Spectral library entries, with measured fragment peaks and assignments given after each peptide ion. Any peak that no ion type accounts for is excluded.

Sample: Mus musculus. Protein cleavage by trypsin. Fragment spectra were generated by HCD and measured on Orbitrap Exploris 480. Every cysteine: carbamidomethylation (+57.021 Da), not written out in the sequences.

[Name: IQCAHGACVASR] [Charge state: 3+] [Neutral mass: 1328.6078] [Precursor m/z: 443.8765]
MZ	Rel. Int.	ion
600.26	100.0	y11-NH3++
720.35	59.7	y7
110.07	59.3	immonium H
175.12	51.9	y1
599.76	48.3	y11-H2O++
544.74	45.5	y10++
429.21	37.4	y8++
608.77	22.4	y11++
857.41	21.2	y8
157.11	14.9	y1-H2O
333.19	14.9	y3
592.29	13.4	y5
663.32	12.5	y6
464.73	11.9	y9++
928.45	11.5	y9
141.07	10.9	int AS-H2O
112.09	10.3	immonium R-NH3
225.12	9.7	b2-NH3
369.14	8.9	int CAH
159.08	8.1	int AS
158.09	7.8	y1-NH3
133.04	7.1	immonium C(cam)
242.15	6.8	b2
129.07	6.2	int GA
Match probability: 99%

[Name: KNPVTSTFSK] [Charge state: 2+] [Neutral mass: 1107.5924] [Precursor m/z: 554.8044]
MZ	Rel. Int.	ion
129.10	100.0	y1-H2O
866.46	94.0	y8
147.11	26.5	y1
980.51	22.9	y9
226.12	22.8	b2-NH3
243.15	16.1	b2
670.34	15.3	y6
130.09	11.7	y1-NH3
433.73	11.1	y8++
546.29	8.4	prec-NH3++
769.40	6.5	y7
234.14	6.3	y2
848.44	5.4	y8-H2O
962.49	5.0	b9
569.28	4.7	y5
120.08	4.6	immonium F
Match probability: 99%

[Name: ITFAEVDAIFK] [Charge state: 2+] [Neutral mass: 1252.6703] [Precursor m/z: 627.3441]
MZ	Rel. Int.	ion
1039.55	100.0	y9
120.08	98.6	immonium F
892.48	84.4	y8
187.14	74.9	a2
821.44	70.3	y7
215.14	55.8	b2
1140.59	42.2	y10
692.40	34.2	y6
221.13	25.3	int TF-CO
197.13	24.5	b2-H2O
344.20	22.8	b3-H2O
294.18	21.4	y2
219.11	18.5	int FA
249.12	17.9	int TF
593.33	17.8	y5
191.12	17.6	int FA-CO
129.10	16.3	y1-H2O
147.11	13.2	y1
478.31	11.4	y4
348.16	10.5	int FAE
415.18	9.1	int AEVD
320.16	7.0	int TFA
520.27	6.5	y9++
407.27	6.2	y3
300.16	5.4	int AEV
803.43	5.0	y7-H2O
130.09	5.0	y1-NH3
447.23	4.5	int FAEV
Match probability: 99%